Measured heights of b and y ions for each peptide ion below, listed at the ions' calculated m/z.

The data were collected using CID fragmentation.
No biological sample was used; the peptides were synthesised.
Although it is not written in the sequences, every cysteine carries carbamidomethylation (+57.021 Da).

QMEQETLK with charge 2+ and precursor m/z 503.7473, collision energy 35
147.113 <10> <y1>
260.106 <26> <b2>
260.197 <26> <y2>
309.676 <2> <y5²⁺>
361.245 <55> <y3>
374.198 <27> <y6²⁺>
389.149 <10> <b3>
490.287 <100> <y4>
517.208 <1> <b4>
618.346 <73> <y5>
646.250 <2> <b5>
747.298 <53> <b6>
747.388 <53> <y6>
860.382 <4> <b7>
878.429 <3> <y7>

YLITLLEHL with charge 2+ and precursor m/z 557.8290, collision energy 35
256.147 <1> <y4²⁺>
269.161 <5> <y2>
277.155 <61> <b2>
363.213 <1> <y6²⁺>
390.239 <15> <b3>
398.203 <12> <y3>
419.755 <6> <y7²⁺>
476.297 <1> <y8²⁺>
491.286 <14> <b4>
492.282 <24> <b8²⁺>
511.287 <37> <y4>
604.370 <14> <b5>
624.372 <18> <y5>
717.455 <9> <b6>
725.419 <66> <y6>
838.503 <100> <y7>
846.497 <3> <b7>
951.587 <2> <y8>
983.556 <5> <b8>

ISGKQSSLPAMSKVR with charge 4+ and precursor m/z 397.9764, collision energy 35
175.119 <1> <y1>
201.123 <2> <b2>
207.456 <1> <y5³⁺>
231.135 <1> <y6³⁺>
245.161 <1> <y4²⁺>
257.653 <1> <b5²⁺>
258.145 <1> <b3>
263.486 <1> <y7³⁺>
274.187 <1> <y2>
301.169 <1> <b6²⁺>
301.181 <1> <y8³⁺>
310.681 <1> <y5²⁺>
330.192 <1> <y9³⁺>
344.685 <1> <b7²⁺>
346.200 <1> <y6²⁺>
359.202 <1> <y10³⁺>
386.240 <1> <b4>
401.227 <1> <b8²⁺>
402.282 <1> <y3>
439.239 <1> <b13³⁺>
444.587 <1> <y12³⁺>
449.753 <7> <b9²⁺>
451.268 <3> <y8²⁺>
463.594 <38> <y13³⁺>
472.262 <1> <b14³⁺>
485.272 <1> <b10²⁺>
489.314 <2> <y4>
492.605 <100> <y14³⁺>
494.784 <2> <y9²⁺>
514.298 <1> <b5>
538.300 <2> <y10²⁺>
594.308 <1> <b12²⁺>
601.330 <1> <b6>
602.329 <2> <y11²⁺>
620.355 <2> <y5>
658.356 <1> <b13²⁺>
666.377 <1> <y12²⁺>
688.362 <1> <b7>
691.392 <1> <y6>
788.445 <1> <y7>
801.446 <1> <b8>
901.529 <1> <y8>
988.561 <1> <y9>

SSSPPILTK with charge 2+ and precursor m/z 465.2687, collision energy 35
147.113 <4> <y1>
175.071 <11> <b2>
248.160 <2> <y2>
262.103 <3> <b3>
286.194 <1> <y5²⁺>
334.721 <8> <y6²⁺>
359.156 <1> <b4>
361.245 <2> <y3>
378.237 <46> <y7²⁺>
456.209 <100> <b5>
474.329 <1> <y4>
569.293 <2> <b6>
571.381 <6> <y5>
668.434 <36> <y6>
682.377 <2> <b7>
755.466 <35> <y7>
783.425 <3> <b8>
842.498 <1> <y8>

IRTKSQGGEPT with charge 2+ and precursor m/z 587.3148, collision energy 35
217.118 <36> <y2>
270.192 <12> <b2>
452.722 <3> <y9²⁺>
479.259 <24> <b9²⁺>
499.335 <13> <b4>
527.786 <42> <b10²⁺>
714.426 <17> <b6>
771.447 <7> <b7>
904.437 <5> <y9>
957.511 <100> <b9>

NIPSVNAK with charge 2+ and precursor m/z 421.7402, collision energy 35
147.113 <1> <y1>
216.134 <1> <y4²⁺>
218.150 <1> <y2>
228.134 <37> <b2>
308.177 <11> <y6²⁺>
325.187 <1> <b3>
332.193 <1> <y3>
364.719 <1> <y7²⁺>
431.261 <1> <y4>
511.287 <1> <b5>
518.293 <1> <y5>
615.346 <100> <y6>
625.330 <1> <b6>
696.367 <1> <b7>
728.430 <1> <y7>

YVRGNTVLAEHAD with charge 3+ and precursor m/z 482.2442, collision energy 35
205.082 <2> <y2>
210.124 <1> <b3²⁺>
236.095 <1> <y4²⁺>
263.139 <3> <b2>
271.614 <2> <y5²⁺>
328.156 <30> <y6²⁺>
342.141 <2> <y3>
346.180 <7> <b6²⁺>
377.690 <4> <y7²⁺>
395.714 <50> <b7²⁺>
419.240 <3> <b3>
428.214 <11> <y8²⁺>
452.256 <19> <b8²⁺>
476.262 <24> <b4>
485.235 <1> <y9²⁺>
513.746 <2> <y10²⁺>
542.221 <29> <y5>
552.296 <3> <b10²⁺>
590.305 <6> <b5>
591.797 <10> <y11²⁺>
620.825 <4> <b11²⁺>
641.331 <3> <y12²⁺>
655.305 <100> <y6>
656.344 <48> <b12²⁺>
691.352 <13> <b6>
754.373 <1> <y7>
790.421 <13> <b7>
855.421 <1> <y8>
903.505 <1> <b8>
1182.586 <1> <y11>

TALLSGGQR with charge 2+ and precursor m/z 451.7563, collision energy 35
173.092 <20> <b2>
175.119 <2> <y1>
209.114 <1> <y4²⁺>
286.176 <43> <b3>
303.178 <1> <y2>
309.172 <1> <y6²⁺>
360.199 <9> <y3>
365.714 <35> <y7²⁺>
399.260 <50> <b4>
401.233 <3> <y8²⁺>
417.220 <50> <y4>
486.292 <26> <b5>
504.252 <100> <y5>
543.314 <5> <b6>
600.335 <1> <b7>
617.337 <54> <y6>
728.394 <3> <b8>
730.421 <41> <y7>
801.458 <1> <y8>

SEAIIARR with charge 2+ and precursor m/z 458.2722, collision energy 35
175.119 <14> <y1>
217.082 <16> <b2>
258.174 <3> <y4²⁺>
288.119 <20> <b3>
314.716 <7> <y5²⁺>
331.220 <3> <y2>
350.235 <100> <y6²⁺>
371.216 <1> <b7²⁺>
401.203 <9> <b4>
402.257 <10> <y3>
414.756 <3> <y7²⁺>
514.287 <1> <b5>
515.341 <10> <y4>
585.324 <1> <b6>
628.425 <3> <y5>
699.462 <3> <y6>
741.425 <20> <b7>

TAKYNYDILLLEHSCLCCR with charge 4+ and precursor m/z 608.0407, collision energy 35
173.092 <1> <b2>
175.119 <1> <y1>
248.094 <1> <y3²⁺>
289.650 <1> <b5²⁺>
301.187 <6> <b3>
304.636 <1> <y4²⁺>
335.150 <1> <y2>
371.182 <4> <b6²⁺>
374.481 <1> <y8³⁺>
384.651 <1> <y5²⁺>
412.176 <1> <y9³⁺>
428.695 <22> <b7²⁺>
449.870 <6> <y10³⁺>
464.250 <1> <b4>
485.237 <16> <b8²⁺>
487.565 <20> <y11³⁺>
495.180 <8> <y3>
496.697 <12> <y7²⁺>
525.260 <16> <y12³⁺>
525.612 <16> <b13³⁺>
541.779 <32> <b9²⁺>
554.623 <2> <b14³⁺>
561.218 <31> <y8²⁺>
563.602 <4> <y13³⁺>
578.293 <4> <b5>
598.322 <20> <b10²⁺>
608.264 <1> <y4>
617.760 <42> <y9²⁺>
617.957 <42> <y14³⁺>
645.661 <2> <b16³⁺>
654.864 <11> <b11²⁺>
655.971 <4> <y15³⁺>
674.302 <100> <y10²⁺>
719.385 <2> <b12²⁺>
730.844 <87> <y11²⁺>
741.357 <4> <b6>
752.348 <1> <b18³⁺>
768.295 <2> <y5>
787.386 <23> <y12²⁺>
787.914 <23> <b13²⁺>
831.430 <3> <b14²⁺>
844.899 <17> <y13²⁺>
855.327 <3> <y6>
856.384 <20> <b7>
911.446 <4> <b15²⁺>
926.431 <1> <y14²⁺>
967.988 <1> <b16²⁺>
969.468 <17> <b8>
992.386 <1> <y7>
1064.984 <1> <y16²⁺>
1082.552 <4> <b9>
1121.428 <1> <y8>
1129.032 <1> <y17²⁺>
1164.550 <1> <y18²⁺>
1195.636 <1> <b10>
1234.513 <1> <y9>

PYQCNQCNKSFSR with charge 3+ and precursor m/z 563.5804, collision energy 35
175.119 <1> <y1>
205.113 <1> <y3²⁺>
248.629 <1> <y4²⁺>
261.123 <18> <b2>
262.151 <5> <y2>
312.677 <1> <y5²⁺>
369.698 <2> <y6²⁺>
389.182 <11> <b3>
409.219 <7> <y3>
449.714 <4> <y7²⁺>
496.251 <27> <y4>
513.743 <2> <y8²⁺>
549.213 <5> <b4>
570.764 <5> <y9²⁺>
597.245 <1> <b9²⁺>
624.346 <6> <y5>
640.761 <1> <b10²⁺>
650.780 <40> <y10²⁺>
663.255 <3> <b5>
714.295 <1> <b11²⁺>
714.809 <72> <y11²⁺>
738.389 <6> <y6>
757.811 <1> <b12²⁺>
791.314 <3> <b6>
796.341 <100> <y12²⁺>
898.420 <4> <y7>
951.345 <1> <b7>
1026.479 <1> <y8>
1065.388 <1> <b8>
1140.521 <1> <y9>
1193.483 <1> <b9>
1300.552 <1> <y10>

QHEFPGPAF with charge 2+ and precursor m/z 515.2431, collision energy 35
166.086 <16> <y1>
237.123 <1> <y2>
266.125 <2> <b2>
320.148 <1> <b5²⁺>
334.176 <13> <y3>
348.659 <1> <b6²⁺>
391.198 <7> <y4>
395.167 <9> <b3>
397.185 <30> <b7²⁺>
432.704 <100> <b8²⁺>
451.214 <4> <y8²⁺>
488.250 <74> <y5>
542.236 <43> <b4>
635.319 <8> <y6>
639.289 <5> <b5>
696.310 <17> <b6>
764.361 <2> <y7>
793.363 <1> <b7>
864.400 <41> <b8>
901.420 <1> <y8>

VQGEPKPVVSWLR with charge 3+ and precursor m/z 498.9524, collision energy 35
175.119 <2> <y1>
228.134 <83> <b2>
237.645 <1> <y3²⁺>
281.161 <9> <y4²⁺>
285.156 <6> <b3>
288.203 <10> <y2>
320.177 <4> <b6²⁺>
330.695 <5> <y5²⁺>
368.703 <7> <b7²⁺>
380.229 <1> <y6²⁺>
414.198 <39> <b4>
418.237 <16> <b8²⁺>
428.756 <58> <y7²⁺>
467.771 <28> <b9²⁺>
474.282 <16> <y3>
492.803 <4> <y8²⁺>
511.251 <3> <b5>
511.287 <3> <b10²⁺>
541.329 <100> <y9²⁺>
561.314 <58> <y4>
604.327 <3> <b11²⁺>
605.851 <5> <y10²⁺>
639.346 <11> <b6>
660.383 <21> <y5>
698.391 <77> <y12²⁺>
736.399 <1> <b7>
759.451 <4> <y6>
835.467 <8> <b8>
856.504 <38> <y7>
934.536 <6> <b9>
984.599 <1> <y8>
1021.568 <1> <b10>
1081.652 <1> <y9>